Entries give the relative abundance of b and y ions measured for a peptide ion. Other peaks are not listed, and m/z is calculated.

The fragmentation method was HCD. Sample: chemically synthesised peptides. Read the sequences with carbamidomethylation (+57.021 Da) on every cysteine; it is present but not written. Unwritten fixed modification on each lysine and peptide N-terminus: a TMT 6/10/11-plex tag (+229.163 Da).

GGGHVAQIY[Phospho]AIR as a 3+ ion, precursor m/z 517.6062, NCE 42
175.119 = 30 = y(1)
269.650 = 84 = b(4)^2
287.192 = 1 = b(1)
288.203 = 5 = y(2)
319.185 = 16 = b(5)^2
344.213 = 6 = b(2)
354.703 = 10 = b(6)^2
359.240 = 7 = y(3)
401.235 = 100 = b(3)
418.732 = 9 = b(7)^2
475.274 = 1 = b(8)^2
538.294 = 76 = b(4)
602.270 = 18 = y(4)
637.362 = 4 = b(5)
708.399 = 3 = b(6)
715.354 = 16 = y(5)
843.412 = 1 = y(6)
914.450 = 21 = y(7)
1013.518 = 3 = y(8)

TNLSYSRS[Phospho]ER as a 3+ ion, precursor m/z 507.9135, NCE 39
175.119 = 77 = y(1)
304.162 = 25 = y(2)
331.218 = 14 = b(1)
445.261 = 100 = b(2)
526.290 = 6 = b(7)^2
558.345 = 45 = b(3)
645.377 = 35 = b(4)
808.440 = 5 = b(5)
895.472 = 4 = b(6)

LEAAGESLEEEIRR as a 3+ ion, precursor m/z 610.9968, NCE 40
166.114 = 3 = y(2)^2
175.119 = 100 = y(1)
222.656 = 30 = y(3)^2
287.177 = 19 = y(4)^2
331.220 = 5 = y(2)
343.254 = 28 = b(1)
351.698 = 28 = y(5)^2
416.220 = 8 = y(6)^2
444.304 = 18 = y(3)
472.297 = 49 = b(2)
472.762 = 8 = y(7)^2
516.278 = 27 = y(8)^2
543.334 = 66 = b(3)
573.347 = 9 = y(4)
580.799 = 2 = y(9)^2
609.310 = 7 = y(10)^2
614.371 = 54 = b(4)
644.828 = 7 = y(11)^2
671.393 = 69 = b(5)
680.347 = 19 = y(12)^2
702.389 = 12 = y(5)
744.868 = 16 = y(13)^2
800.435 = 60 = b(6)
828.936 = 12 = b(13)^2
831.432 = 12 = y(6)
887.467 = 44 = b(7)
944.516 = 4 = y(7)
1000.551 = 6 = b(8)
1031.548 = 6 = y(8)
1129.594 = 7 = b(9)
1160.591 = 1 = y(9)
1217.612 = 4 = y(10)
1258.636 = 3 = b(10)
1288.649 = 3 = y(11)
1359.686 = 3 = y(12)
1387.679 = 3 = b(11)
1500.763 = 2 = b(12)

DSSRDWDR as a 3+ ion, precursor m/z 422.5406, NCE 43
175.119 = 100 = y(1)
290.146 = 18 = y(2)
338.185 = 7 = b(4)^2
345.197 = 32 = b(1)
395.698 = 28 = b(5)^2
432.229 = 21 = b(2)
461.212 = 24 = y(7)^2
476.225 = 41 = y(3)
488.738 = 2 = b(6)^2
519.261 = 10 = b(3)
546.251 = 9 = b(7)^2
591.252 = 19 = y(4)

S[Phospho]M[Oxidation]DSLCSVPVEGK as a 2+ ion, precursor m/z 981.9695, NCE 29
376.276 = 14 = y(1)
397.169 = 12 = b(1)
433.297 = 31 = y(2)
562.340 = 15 = y(3)
659.231 = 12 = b(3)
661.408 = 2 = y(4)
758.461 = 100 = y(5)
859.347 = 2 = b(5)
1019.378 = 3 = b(6)
1104.592 = 12 = y(8)
1205.478 = 4 = b(8)
1217.676 = 5 = y(9)
1304.708 = 14 = y(10)
1419.735 = 2 = y(11)
1530.642 = 2 = b(11)
1566.771 = 3 = y(12)

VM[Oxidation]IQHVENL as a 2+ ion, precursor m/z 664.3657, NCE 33
132.102 = 2 = y(1)
246.145 = 9 = y(2)
329.239 = 4 = b(1)
375.187 = 3 = y(3)
427.741 = 100 = b(5)^2
474.256 = 2 = y(4)
476.274 = 7 = b(2)
477.276 = 34 = b(6)^2
541.797 = 41 = b(7)^2
589.358 = 9 = b(3)
598.818 = 19 = b(8)^2
611.315 = 6 = y(5)
717.417 = 33 = b(4)
854.476 = 13 = b(5)
953.544 = 3 = b(6)